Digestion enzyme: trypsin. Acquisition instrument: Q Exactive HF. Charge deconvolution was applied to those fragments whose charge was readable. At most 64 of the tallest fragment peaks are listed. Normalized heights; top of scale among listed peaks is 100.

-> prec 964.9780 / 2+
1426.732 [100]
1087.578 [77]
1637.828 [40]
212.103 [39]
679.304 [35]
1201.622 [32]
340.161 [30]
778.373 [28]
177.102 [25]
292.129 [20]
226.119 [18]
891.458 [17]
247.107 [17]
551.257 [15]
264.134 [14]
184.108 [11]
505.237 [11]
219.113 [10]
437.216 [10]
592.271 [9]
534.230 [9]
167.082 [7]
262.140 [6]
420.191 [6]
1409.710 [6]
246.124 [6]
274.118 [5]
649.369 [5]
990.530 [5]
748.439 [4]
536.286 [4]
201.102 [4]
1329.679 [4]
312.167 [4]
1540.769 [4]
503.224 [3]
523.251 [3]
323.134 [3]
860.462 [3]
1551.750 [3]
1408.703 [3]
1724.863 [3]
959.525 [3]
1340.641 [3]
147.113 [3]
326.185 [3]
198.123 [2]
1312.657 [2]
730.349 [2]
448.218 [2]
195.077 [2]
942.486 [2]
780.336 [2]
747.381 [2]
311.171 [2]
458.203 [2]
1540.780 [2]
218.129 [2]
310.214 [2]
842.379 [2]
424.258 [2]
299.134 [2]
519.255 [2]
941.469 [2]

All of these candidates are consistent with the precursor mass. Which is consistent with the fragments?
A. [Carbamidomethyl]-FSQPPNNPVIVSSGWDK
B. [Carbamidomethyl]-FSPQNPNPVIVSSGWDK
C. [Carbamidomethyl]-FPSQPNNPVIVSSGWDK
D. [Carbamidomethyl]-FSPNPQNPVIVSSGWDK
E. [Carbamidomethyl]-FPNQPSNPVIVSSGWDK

Selected: D, [Carbamidomethyl]-FSPNPQNPVIVSSGWDK. b and y ion matches: 16 for A, 16 for B, 14 for C, 19 for D and 13 for E.

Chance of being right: 90%
Peak assignments: y1+ = 147.11, a1+ = 177.10, PN-CO internal = 184.11, PQ-CO internal = 198.12, PN internal = 212.10, PQ internal = 226.12, y2+ = 262.14, a2+ = 264.13, b2-H2O+ = 274.12, b2+ = 292.13, SPN internal = 299.13, PVI internal = 310.21, NPV internal = 311.17, NPQ internal = 340.16, NPVI internal = 424.26, PNPQ internal = 437.22, y3+ = 448.22, b4+ = 503.22, y4+ = 505.24, PQNPV internal = 536.29, PNPQN internal = 551.26, y5+ = 592.27, PQNPVI internal = 649.37, y6+ = 679.30, y7+ = 778.37, b7+ = 842.38, y8+ = 891.46, y9+ = 990.53, y10+ = 1087.58, y11+ = 1201.62, y12-NH3+ = 1312.66, y12+ = 1329.68, y13-NH3+ = 1409.71, y13+ = 1426.73, y14+ = 1540.78, y15+ = 1637.83, y16+ = 1724.86